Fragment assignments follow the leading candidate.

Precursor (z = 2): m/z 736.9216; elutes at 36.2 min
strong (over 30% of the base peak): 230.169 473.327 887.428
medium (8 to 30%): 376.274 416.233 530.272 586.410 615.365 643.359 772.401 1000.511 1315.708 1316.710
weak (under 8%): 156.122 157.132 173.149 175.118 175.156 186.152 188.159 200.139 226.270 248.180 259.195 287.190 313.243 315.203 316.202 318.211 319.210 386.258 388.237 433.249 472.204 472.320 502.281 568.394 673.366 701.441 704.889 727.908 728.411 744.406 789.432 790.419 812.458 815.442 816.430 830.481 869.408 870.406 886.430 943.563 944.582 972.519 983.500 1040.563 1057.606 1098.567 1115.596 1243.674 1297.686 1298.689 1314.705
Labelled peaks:
cleaved tag: 230.169
a(1): 259.195
b(1): 287.190
y(1): 376.274
a(2): 388.237
b(2): 416.233
int(NIED): 472.204
y(2): 473.327
a(3): 502.281
b(3): 530.272
y(3): 586.410
a(4): 615.365
b(4): 643.359
y(4): 701.441
precursor-H2O++: 727.908
precursor-NH3++: 728.411
a(5): 744.406
b(5): 772.401
y(5): 830.481
b(6)-NH3: 870.406
b(6): 887.428
y(6): 943.563
a(7): 972.519
b(7): 1000.511
y(7): 1057.606
Candidate: [TMT6plex]-GENIEDIPK[TMT6plex] (almost certain, 99%)
Formula: C59[13C]8H111N13[15N]2O21 | Mass error: -0.1 ppm | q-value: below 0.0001 | Organism: Homo sapiens | Neutral mass: 1471.829 Da

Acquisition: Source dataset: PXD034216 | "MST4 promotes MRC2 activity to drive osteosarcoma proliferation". Sample: Homo sapiens. Sample conditions: strain: SaOS-2; material: osteosarcoma cells; tmt mix: MST4 overexpression and empty vector control, three replicates each. Enzyme: trypsin. The mass spectrometer used was Orbitrap Fusion, with HCD as the fragmentation method.